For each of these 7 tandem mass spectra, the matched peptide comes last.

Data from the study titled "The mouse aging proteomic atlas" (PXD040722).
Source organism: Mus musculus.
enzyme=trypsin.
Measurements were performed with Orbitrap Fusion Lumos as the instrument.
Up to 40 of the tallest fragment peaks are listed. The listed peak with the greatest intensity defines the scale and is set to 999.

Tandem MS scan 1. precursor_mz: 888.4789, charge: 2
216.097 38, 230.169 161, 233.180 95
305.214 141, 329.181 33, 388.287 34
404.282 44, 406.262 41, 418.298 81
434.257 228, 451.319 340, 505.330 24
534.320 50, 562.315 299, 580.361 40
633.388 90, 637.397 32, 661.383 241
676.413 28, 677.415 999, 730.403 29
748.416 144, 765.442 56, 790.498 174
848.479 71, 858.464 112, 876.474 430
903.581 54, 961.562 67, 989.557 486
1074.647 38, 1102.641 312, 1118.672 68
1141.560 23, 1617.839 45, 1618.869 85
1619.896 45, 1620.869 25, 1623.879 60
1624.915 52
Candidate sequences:
  [TMTpro]-LSSGMEETWK[TMTpro] [0.90]
Modifications: a TMTpro tag on the N-terminus and a TMTpro tag on K10; Share of listed intensity explained: 11%; Protein's organism: Mus musculus; Observed mass: 1774.943 Da
Peak assignments: y1 = 451.319, cleaved tag = 305.214, b1 = 418.298, y2 = 637.397, b2 = 505.330

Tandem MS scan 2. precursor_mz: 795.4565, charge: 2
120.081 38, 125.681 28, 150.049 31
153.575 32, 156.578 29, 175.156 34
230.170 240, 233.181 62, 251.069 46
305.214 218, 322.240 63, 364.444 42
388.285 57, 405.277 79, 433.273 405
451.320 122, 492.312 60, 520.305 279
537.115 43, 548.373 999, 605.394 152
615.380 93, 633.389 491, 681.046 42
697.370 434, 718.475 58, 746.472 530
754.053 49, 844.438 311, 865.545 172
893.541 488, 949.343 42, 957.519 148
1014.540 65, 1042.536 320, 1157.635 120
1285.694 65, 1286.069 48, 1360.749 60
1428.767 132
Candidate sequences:
  [+304.2071]-QSLLFC[+45.9877]PK[+304.2071] [0.90]
Protein's organism: Mus musculus; Observed mass: 1588.898 Da
Peak assignments: y2 = 548.373, b4 = 746.472, b3 = 633.389, b5 = 893.541, y3 = 697.370, b1 = 433.273, b6 = 1042.536, y4 = 844.438, b2 = 520.305, cleaved tag = 305.214, a5 = 865.545, a3 = 605.394, y5 = 957.519, y1 = 451.320, y7 = 1157.635, b3-18 = 615.380, a1 = 405.277, a6 = 1014.540, a2 = 492.312, a4 = 718.475, imm(F) = 120.081

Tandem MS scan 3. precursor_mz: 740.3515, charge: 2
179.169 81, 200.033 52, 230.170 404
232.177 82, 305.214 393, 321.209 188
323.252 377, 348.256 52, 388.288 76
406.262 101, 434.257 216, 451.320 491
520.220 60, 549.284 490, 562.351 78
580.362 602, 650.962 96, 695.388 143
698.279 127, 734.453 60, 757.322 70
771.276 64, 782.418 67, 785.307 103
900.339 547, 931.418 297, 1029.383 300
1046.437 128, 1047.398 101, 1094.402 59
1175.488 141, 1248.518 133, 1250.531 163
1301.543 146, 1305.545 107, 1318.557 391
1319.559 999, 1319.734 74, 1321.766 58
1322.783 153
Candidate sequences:
  [+304.2071]-EDC[+45.9877]SDEK[+304.2071] [0.90]
Protein's organism: Mus musculus; Observed mass: 1478.688 Da
Peak assignments: y2 = 580.362, b5 = 900.339, y1 = 451.320, b2 = 549.284, cleaved tag = 305.214, b6 = 1029.383, y5 = 931.418, b1 = 434.257, y3 = 695.388, y6 = 1046.437, b3 = 698.279, b4 = 785.307, a1 = 406.262, y2-18 = 562.351, a4 = 757.322, y4 = 782.418

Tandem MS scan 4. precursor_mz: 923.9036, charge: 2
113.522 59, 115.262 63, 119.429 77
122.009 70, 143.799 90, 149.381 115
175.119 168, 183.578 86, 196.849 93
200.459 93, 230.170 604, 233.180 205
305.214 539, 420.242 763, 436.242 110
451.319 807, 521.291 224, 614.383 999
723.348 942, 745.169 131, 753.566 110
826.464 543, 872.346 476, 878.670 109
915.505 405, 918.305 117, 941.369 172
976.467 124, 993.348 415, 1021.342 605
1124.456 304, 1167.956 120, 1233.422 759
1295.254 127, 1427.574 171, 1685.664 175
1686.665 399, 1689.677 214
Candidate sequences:
  [+304.2071]-DTSDC[+45.9877]C[+45.9877]PDYK[+304.2071] [0.90]
Protein's organism: Mus musculus; Observed mass: 1845.793 Da
Peak assignments: y2 = 614.383, b4 = 723.348, y1 = 451.319, b1 = 420.242, b8 = 1233.422, b6 = 1021.342, y4 = 826.464, cleaved tag = 305.214, b5 = 872.346, a6 = 993.348, y6 = 1124.456, b2 = 521.291, y9 = 1427.574

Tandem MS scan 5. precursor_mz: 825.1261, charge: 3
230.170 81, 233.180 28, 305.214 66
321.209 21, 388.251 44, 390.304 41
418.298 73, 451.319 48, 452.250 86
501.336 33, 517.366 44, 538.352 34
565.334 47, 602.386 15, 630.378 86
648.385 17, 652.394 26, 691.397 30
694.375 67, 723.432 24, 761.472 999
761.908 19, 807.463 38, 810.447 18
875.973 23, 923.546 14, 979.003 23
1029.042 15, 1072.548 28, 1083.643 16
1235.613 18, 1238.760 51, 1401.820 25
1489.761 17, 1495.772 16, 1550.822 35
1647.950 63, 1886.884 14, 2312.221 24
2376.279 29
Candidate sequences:
  [+304.2071]-IVSSK[+304.2071]DYC[+45.9877]VTANSK[+304.2071] [0.90]
Protein's organism: Mus musculus; Observed mass: 2472.356 Da
Peak assignments: b1 = 418.298, cleaved tag = 305.214, b6 = 1238.760, y1 = 451.319, b2 = 517.366, a1 = 390.304, b8 = 1550.822, y2 = 538.352, y7 = 1072.548, y3 = 652.394, b7 = 1401.820, y4 = 723.432, y12^2+ = 979.003, b10^2+ = 875.973, y8 = 1235.613, y6 = 923.546

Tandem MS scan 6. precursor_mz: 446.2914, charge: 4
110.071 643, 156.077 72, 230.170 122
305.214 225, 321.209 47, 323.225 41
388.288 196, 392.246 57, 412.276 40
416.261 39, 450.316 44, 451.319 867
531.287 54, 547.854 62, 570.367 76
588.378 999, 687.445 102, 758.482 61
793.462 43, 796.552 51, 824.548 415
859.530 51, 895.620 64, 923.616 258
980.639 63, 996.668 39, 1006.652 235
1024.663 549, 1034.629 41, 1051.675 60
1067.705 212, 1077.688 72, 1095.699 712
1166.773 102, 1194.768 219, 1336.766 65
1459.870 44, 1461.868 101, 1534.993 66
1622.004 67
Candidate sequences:
  [TMTpro]-SK[TMTpro]VTAVHK[TMTpro] [0.99]
Modifications: a TMTpro tag on the N-terminus, a TMTpro tag on K2 and a TMTpro tag on K8; Share of listed intensity explained: 83%; Protein's organism: Mus musculus; Observed mass: 1781.136 Da
Peak assignments: y2 = 588.378, y1 = 451.319, b5 = 1095.699, imm(H) = 110.071, b4 = 1024.663, b2 = 824.548, b3 = 923.616, b4-18 = 1006.652, cleaved tag = 305.214, b6 = 1194.768, a5 = 1067.705, a6 = 1166.773, y3 = 687.445, y2-18 = 570.367, b5-18 = 1077.688, a3 = 895.620, y4 = 758.482, b1 = 392.246, a2 = 796.552, y5 = 859.530, a4 = 996.668

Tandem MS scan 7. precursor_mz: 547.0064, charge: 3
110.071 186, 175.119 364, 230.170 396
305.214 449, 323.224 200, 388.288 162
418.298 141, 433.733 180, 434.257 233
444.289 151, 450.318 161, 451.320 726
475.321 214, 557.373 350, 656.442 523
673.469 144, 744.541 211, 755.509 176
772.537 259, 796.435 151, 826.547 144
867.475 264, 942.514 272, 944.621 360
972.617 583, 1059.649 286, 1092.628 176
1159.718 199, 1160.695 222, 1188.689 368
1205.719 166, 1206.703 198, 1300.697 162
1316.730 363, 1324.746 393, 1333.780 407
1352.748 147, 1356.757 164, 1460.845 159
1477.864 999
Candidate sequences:
  [TMTpro]-RLVVAESEK[TMTpro] [0.99]
Modifications: a TMTpro tag on the N-terminus and a TMTpro tag on K9; Share of listed intensity explained: 46%; Protein's organism: Mus musculus; Observed mass: 1637.997 Da
Peak assignments: y1 = 451.320, b6 = 972.617, b3-17 = 656.442, cleaved tag = 305.214, b8 = 1188.689, a6 = 944.621, b2-17 = 557.373, b7 = 1059.649, y5 = 867.475, b4 = 772.537, y8-18 = 1160.695, a4 = 744.541, b4-17 = 755.509, y4 = 796.435, b5-17 = 826.547, b3 = 673.469